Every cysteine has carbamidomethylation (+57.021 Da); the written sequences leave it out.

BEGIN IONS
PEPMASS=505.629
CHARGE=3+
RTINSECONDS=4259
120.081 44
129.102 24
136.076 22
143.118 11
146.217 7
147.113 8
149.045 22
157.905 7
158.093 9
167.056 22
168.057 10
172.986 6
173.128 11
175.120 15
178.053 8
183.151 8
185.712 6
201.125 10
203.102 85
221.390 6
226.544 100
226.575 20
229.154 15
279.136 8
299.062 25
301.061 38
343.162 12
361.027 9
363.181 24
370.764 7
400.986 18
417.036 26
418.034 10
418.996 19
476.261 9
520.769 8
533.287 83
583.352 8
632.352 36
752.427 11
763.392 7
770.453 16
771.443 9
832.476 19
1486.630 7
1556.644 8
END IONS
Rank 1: VKNEVISIVGLGMR 99%
Elemental formula: C66H119N19O19S; Cleavages seen: 7 of 13; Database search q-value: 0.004; Protein: ATP-dependent Clp protease ATP-binding subunit (CBS1_00650, A0ABX5QPS3); Taxon: Fervidobacterium changbaicum; Observed mass: 1513.865 Da; Residues whose order the peaks leave open: V1-I6, G12-M13
Explained peaks: [(158.093, "y1-NH3"), (175.120, "y1"), (343.162, "int. NEV"), (363.181, "y3"), (476.261, "y4"), (533.287, "y5"), (632.352, "y6"), (752.427, "b7-H2O"), (770.453, "b7"), (832.476, "y8")]

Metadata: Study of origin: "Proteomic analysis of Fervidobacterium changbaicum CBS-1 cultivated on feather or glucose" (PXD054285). Sample organism: Fervidobacterium changbaicum. Sample conditions: strain: CBS-1; genome: CP026721. Enzyme used for proteolysis: trypsin. The spectra were recorded on Orbitrap Exploris 480.